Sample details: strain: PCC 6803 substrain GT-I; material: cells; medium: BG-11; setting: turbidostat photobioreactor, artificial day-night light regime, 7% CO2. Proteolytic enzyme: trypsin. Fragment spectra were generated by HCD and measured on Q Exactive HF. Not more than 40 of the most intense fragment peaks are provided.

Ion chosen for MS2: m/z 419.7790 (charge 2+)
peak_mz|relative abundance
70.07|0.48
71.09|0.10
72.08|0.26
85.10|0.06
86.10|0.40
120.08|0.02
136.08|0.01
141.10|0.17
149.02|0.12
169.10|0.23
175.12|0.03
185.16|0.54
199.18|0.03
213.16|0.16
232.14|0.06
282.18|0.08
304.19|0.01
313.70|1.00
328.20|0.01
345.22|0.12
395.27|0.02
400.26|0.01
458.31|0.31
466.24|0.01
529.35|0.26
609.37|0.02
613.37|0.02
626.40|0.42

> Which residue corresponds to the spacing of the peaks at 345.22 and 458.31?
Peak-to-peak difference 113.09; matches leucine or isoleucine (L/I), residue mass 113.08.

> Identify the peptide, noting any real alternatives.
VLPALLGR
Conf.: 0.99
Alternative assignments: none

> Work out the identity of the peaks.
313.70 = y_6++; 185.16 = a_2; 70.07 = imm P; 626.40 = y_6; 86.10 = imm L/I; 458.31 = y_4; 529.35 = y_5; 72.08 = imm V; 169.10 = internal-PA; 141.10 = internal-PA-CO; 213.16 = b_2; 345.22 = y_3; 282.18 = internal-LPA; 232.14 = y_2; 175.12 = y_1; 395.27 = internal-LPAL; 609.37 = y_6-NH3; 328.20 = y_3-NH3

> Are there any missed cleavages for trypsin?
No missed sites.